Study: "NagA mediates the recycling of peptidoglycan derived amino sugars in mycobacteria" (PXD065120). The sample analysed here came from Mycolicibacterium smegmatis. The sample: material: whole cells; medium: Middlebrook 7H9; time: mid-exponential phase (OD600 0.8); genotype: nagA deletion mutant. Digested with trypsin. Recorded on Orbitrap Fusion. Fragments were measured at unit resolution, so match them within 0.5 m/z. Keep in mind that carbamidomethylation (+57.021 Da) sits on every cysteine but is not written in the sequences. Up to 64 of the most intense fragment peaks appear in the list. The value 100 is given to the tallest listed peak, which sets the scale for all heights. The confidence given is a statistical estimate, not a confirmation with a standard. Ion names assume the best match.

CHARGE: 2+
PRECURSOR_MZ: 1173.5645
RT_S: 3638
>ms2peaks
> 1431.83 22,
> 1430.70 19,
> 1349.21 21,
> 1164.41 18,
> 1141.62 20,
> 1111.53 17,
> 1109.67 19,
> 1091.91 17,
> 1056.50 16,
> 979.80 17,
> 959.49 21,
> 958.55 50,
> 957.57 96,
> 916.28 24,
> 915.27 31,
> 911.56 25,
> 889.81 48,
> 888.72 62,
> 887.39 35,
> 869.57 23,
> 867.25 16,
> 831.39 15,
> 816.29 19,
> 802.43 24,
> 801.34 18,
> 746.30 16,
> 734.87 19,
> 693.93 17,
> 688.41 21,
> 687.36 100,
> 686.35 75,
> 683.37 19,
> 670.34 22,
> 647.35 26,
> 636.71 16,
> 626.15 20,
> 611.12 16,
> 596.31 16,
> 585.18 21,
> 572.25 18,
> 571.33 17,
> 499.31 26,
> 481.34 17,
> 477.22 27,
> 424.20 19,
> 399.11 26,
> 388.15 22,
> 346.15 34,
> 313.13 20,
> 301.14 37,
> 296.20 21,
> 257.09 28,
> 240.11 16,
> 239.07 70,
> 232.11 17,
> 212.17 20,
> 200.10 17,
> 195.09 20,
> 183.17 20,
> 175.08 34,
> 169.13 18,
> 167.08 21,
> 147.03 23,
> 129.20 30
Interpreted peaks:
147.03 y1 +K
346.15 y3 +AQ
477.22 y4 +M
647.35 y6 +GL
746.30 y7 +V
957.57 y9 +PN
1056.50 y10 +V
888.72 y17++
239.07 b2 +TH
296.20 b3 +G
424.20 b4 +Q
571.33 b5 +F
686.35 b6 +D
257.09 y2-H2O
572.25 y5-H2O
867.25 b8-NH3
1164.41 prec-H2O++
958.55 y9 isotope
Best hit: THGQFDPTTM(ox)GTVPNVGLMAQK, probability 0.99
Modified residues: oxidation on M10; Monoisotopic mass: 2345.1144 Da; Cleavages seen: 12 of 21; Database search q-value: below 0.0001; Taxon: Mycolicibacterium smegmatis; Measured neutral mass: 2345.114 Da